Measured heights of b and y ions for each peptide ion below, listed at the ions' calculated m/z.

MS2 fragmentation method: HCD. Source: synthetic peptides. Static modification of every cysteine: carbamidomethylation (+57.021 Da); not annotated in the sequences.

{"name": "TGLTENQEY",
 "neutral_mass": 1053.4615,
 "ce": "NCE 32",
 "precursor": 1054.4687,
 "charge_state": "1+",
 "m_z": [182.081, 272.160, 373.208, 502.251, 616.294, 744.352],
 "i": [53, 100, 64, 67, 86, 76],
 "assignment": ["y1", "b3", "b4", "b5", "b6", "b7"]}

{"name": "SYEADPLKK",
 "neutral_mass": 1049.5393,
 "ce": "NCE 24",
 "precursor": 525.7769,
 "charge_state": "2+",
 "m_z": [147.113, 251.103, 275.208, 380.145, 400.729, 451.182, 482.261, 485.345, 566.209, 600.372, 671.409, 776.346, 800.451, 904.441],
 "i": [9, 53, 3, 19, 18, 5, 17, 44, 16, 12, 47, 4, 100, 3],
 "assignment": ["y1", "b2", "y2", "b3", "y7++", "b4", "y8++", "y4", "b5", "y5", "y6", "b7", "y7", "b8"]}

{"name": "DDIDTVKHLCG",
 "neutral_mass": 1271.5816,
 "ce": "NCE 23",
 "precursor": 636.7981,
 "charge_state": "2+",
 "m_z": [231.061, 236.070, 344.145, 349.154, 407.716, 459.172, 465.229, 486.213, 519.267, 521.771, 579.285, 599.282, 614.308, 659.288, 713.376, 814.424, 924.442, 929.451, 1037.526, 1042.535],
 "i": [22, 80, 21, 20, 7, 18, 22, 22, 16, 100, 27, 79, 41, 12, 23, 34, 6, 57, 38, 4],
 "assignment": ["b2", "y2", "b3", "y3", "y7++", "b4", "y8++", "y4", "b9++", "y9++", "y10++", "b10++", "y5", "b6", "y6", "y7", "b8", "y8", "b9", "y9"]}